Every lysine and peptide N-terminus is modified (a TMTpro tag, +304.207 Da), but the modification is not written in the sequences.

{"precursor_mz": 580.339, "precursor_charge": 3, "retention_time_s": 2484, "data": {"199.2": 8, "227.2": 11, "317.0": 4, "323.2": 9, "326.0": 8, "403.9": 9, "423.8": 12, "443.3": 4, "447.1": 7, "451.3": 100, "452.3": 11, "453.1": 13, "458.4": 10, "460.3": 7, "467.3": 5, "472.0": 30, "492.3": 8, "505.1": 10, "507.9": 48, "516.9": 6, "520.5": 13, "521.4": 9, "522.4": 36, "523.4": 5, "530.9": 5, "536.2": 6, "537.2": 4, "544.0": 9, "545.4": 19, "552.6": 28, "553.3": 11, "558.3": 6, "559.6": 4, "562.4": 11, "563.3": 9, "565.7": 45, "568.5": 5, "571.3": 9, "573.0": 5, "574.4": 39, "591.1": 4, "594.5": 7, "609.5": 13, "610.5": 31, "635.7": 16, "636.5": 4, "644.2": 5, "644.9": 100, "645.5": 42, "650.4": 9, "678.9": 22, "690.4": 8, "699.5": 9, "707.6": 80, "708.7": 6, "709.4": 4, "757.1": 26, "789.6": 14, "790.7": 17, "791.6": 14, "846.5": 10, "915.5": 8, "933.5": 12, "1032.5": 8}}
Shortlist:
1) AQDNLSVGQAK - high
Mods: only the fixed ones; Bonds covered: 6 of 10; Protein: Acetyl-CoA carboxylase, isoform A (Acc, A1Z784); Position in protein: 2368-2378; Species: Drosophila melanogaster; Observed mass: 1737.995 Da; Stretches of unproven order: A1-L5
Peak assignments: 326.0 -> y3++, 403.9 -> y5++, 423.8 -> b5++, 451.3 -> y1+, 452.3 -> y1+ M+1, 458.4 -> b6-H2O++, 467.3 -> b6++, 507.9 -> b7-H2O++, 516.9 -> b7++, 522.4 -> y2+, 523.4 -> y2+ M+1, 536.2 -> b8-H2O++, 545.4 -> b8++, 574.4 -> p-H2O+++, 609.5 -> b9++ or y9-H2O++, 644.9 -> b10++, 650.4 -> y3+, 690.4 -> y4-NH3+, 707.6 -> y4+, 708.7 -> y4+ M+1, 846.5 -> b5+, 915.5 -> b6-H2O+, 933.5 -> b6+, 1032.5 -> b7+

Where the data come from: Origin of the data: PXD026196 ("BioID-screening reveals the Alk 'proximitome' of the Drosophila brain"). The sample was obtained from Drosophila melanogaster. Sample details: material: larval brain; extract: streptavidin pull-down of biotinylated proteins. Proteins were subjected to digestion with trypsin. Fragment spectra were generated by CID and measured on Orbitrap Fusion Lumos. Low-resolution MS/MS; allow 0.5 m/z on fragment masses.